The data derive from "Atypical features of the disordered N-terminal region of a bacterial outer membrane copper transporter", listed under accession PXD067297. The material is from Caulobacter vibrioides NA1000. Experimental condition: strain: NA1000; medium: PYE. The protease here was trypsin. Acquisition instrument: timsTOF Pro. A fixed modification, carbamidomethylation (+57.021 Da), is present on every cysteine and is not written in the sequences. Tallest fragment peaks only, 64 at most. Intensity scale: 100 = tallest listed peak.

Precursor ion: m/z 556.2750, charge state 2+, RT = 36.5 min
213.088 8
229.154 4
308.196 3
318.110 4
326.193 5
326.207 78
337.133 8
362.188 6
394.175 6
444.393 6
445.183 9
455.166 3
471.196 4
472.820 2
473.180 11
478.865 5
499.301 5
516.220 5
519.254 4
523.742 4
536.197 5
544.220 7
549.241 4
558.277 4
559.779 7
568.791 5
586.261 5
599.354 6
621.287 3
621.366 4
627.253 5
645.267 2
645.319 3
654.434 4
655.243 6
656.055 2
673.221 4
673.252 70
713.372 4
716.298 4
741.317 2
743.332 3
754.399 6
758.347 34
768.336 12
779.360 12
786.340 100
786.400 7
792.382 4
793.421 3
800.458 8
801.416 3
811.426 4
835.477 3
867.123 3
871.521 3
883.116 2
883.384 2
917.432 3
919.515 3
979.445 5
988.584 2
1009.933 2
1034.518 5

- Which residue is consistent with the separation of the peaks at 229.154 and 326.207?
  The residue matching the gap of 97.053 is proline (P), residue mass 97.053.

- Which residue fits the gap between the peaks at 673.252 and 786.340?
  The residue matching the gap of 113.088 is leucine or isoleucine (L/I), residue mass 113.084.

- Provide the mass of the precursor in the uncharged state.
  1110.535 Da = 2 × (m/z − 1.00728).

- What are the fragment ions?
  - 786.340: b7
- 326.207: y3
- 673.252: b6
- 758.347: a7
- 768.336: b7-H2O
- 473.180: b4
- 445.183: a4
- 337.133: b6^2
- 544.220: b5
- 655.243: b6-H2O
- 516.220: a5
- 229.154: y2
- 621.366: y6-H2O
- 308.196: y3-H2O
- 455.166: b4-H2O
- 883.384: b8

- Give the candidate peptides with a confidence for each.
  #1 HDGYAELPPL - almost certain, 99%

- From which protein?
  Articulin (CCNA_00711, A0A0H3C5D9), residues 287 to 296.

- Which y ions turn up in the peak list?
  y2 and y3.